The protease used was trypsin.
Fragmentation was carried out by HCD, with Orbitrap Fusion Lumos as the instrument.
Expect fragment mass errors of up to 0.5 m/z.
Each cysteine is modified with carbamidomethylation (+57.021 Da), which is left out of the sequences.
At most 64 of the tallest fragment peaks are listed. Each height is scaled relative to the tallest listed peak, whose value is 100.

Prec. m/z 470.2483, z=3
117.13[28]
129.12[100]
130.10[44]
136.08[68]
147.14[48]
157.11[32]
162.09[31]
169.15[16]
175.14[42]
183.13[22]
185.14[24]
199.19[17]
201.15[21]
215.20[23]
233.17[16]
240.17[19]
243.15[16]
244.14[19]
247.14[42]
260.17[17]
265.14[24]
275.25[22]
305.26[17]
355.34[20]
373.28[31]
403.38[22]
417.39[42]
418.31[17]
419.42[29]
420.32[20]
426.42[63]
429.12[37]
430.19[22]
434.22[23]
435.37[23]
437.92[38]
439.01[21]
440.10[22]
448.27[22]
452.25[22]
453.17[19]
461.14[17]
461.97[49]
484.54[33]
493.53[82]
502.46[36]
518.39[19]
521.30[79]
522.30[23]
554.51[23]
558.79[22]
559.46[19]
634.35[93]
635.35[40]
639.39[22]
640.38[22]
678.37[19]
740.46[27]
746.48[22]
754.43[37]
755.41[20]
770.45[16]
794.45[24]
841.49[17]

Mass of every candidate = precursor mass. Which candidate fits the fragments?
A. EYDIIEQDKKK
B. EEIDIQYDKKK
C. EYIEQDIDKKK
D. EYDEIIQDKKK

C, peptide EYIEQDIDKKK.

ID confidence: 99%
Fragment assignments: 129.12 y1-H2O, 136.08 immonium Y, 147.14 y1, 265.14 a2, 275.25 y2, 403.38 y3, 437.92 y7^2, 502.46 y8^2, 518.39 y4, 558.79 y9^2 or b9-H2O^2, 746.48 y6